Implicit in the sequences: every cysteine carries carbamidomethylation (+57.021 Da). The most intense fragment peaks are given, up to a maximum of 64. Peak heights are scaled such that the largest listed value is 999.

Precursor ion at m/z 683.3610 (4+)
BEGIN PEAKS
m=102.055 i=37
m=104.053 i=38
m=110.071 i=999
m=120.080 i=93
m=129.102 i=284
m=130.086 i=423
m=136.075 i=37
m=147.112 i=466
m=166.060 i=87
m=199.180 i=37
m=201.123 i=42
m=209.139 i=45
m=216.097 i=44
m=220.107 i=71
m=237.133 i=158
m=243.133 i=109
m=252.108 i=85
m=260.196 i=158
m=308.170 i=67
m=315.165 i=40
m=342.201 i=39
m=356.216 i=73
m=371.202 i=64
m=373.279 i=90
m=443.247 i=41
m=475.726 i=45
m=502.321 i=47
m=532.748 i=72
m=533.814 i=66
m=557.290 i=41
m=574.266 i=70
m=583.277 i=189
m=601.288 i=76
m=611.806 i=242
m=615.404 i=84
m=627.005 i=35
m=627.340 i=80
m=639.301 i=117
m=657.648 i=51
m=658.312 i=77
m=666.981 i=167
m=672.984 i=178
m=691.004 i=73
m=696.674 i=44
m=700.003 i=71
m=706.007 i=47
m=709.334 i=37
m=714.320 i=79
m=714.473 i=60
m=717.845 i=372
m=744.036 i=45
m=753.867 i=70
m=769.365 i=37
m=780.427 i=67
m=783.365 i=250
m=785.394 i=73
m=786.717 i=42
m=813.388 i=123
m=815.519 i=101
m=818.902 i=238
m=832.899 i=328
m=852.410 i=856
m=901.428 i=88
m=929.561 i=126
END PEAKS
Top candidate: VHAIRCDVRDPDMVHNTVLELIK
Confidence: secure, 99%
Modified residues: only the fixed ones; Molecular formula: C117H196N36O35S2; Calculated monoisotopic mass: 2729.4105 Da; Precursor mass error: +1.6 ppm; Explained intensity: 76%; Bond coverage: 15 of 22; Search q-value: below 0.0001; Protein: 2,4-dienoyl-CoA reductase [(3E)-enoyl-CoA-producing], mitochondrial (Decr1, Q9CQ62); Position in protein: 111-133; Organism: Mus musculus; Neutral mass: 2729.415 Da
Ions assigned:
BEGIN PEAKS
m=102.055 i=37 <Imm-E>
m=104.053 i=38 <Imm-M>
m=110.071 i=999 <Imm-H>
m=120.080 i=93 <unknown>
m=129.102 i=284 <y1-H2O>
m=130.086 i=423 <y1-NH3>
m=136.075 i=37 <unknown>
m=147.112 i=466 <y1>
m=166.060 i=87 <unknown>
m=199.180 i=37 <unknown>
m=201.123 i=42 <internal TV>
m=209.139 i=45 <a2>
m=216.097 i=44 <internal NT>
m=220.107 i=71 <unknown>
m=237.133 i=158 <b2>
m=243.133 i=109 <internal LE>
m=252.108 i=85 <internal HN>
m=260.196 i=158 <y2>
m=308.170 i=67 <b3>
m=315.165 i=40 <internal NTV>
m=342.201 i=39 <internal VLE>
m=356.216 i=73 <internal LEL>
m=371.202 i=64 <internal DVR>
m=373.279 i=90 <y3>
m=443.247 i=41 <internal TVLE>
m=475.726 i=45 <unknown>
m=502.321 i=47 <y4>
m=532.748 i=72 <unknown>
m=533.814 i=66 <y9^2+>
m=557.290 i=41 <unknown>
m=574.266 i=70 <unknown>
m=583.277 i=189 <unknown>
m=601.288 i=76 <b15^3+>
m=611.806 i=242 <b10^2+>
m=615.404 i=84 <y5>
m=627.005 i=35 <y16^3+>
m=627.340 i=80 <unknown>
m=639.301 i=117 <b16^3+>
m=657.648 i=51 <unknown>
m=658.312 i=77 <unknown>
m=666.981 i=167 <unknown>
m=672.984 i=178 <b17^3+>
m=691.004 i=73 <unknown>
m=696.674 i=44 <unknown>
m=700.003 i=71 <unknown>
m=706.007 i=47 <b18^3+>
m=709.334 i=37 <b12-NH3^2+>
m=714.320 i=79 <unknown>
m=714.473 i=60 <y6>
m=717.845 i=372 <b12^2+>
m=744.036 i=45 <unknown>
m=753.867 i=70 <unknown>
m=769.365 i=37 <unknown>
m=780.427 i=67 <unknown>
m=783.365 i=250 <b13^2+>
m=785.394 i=73 <unknown>
m=786.717 i=42 <b20^3+>
m=813.388 i=123 <unknown>
m=815.519 i=101 <y7>
m=818.902 i=238 <unknown>
m=832.899 i=328 <b14^2+>
m=852.410 i=856 <b7>
m=901.428 i=88 <b15^2+>
m=929.561 i=126 <y8>
END PEAKS

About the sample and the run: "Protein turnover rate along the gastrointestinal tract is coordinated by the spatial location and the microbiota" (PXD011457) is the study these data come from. The specimen is from Mus musculus. The study measures protein turnover and expression of intestinal epithelial cell proteins in mice by in vivo stable isotope labelling over time. Five intestinal segments are compared, and germ-free mice are compared with conventionally raised mice. Recorded for this sample: fraction: SAX fraction pH 3. The digesting enzyme was trypsin. Fragmentation by HCD.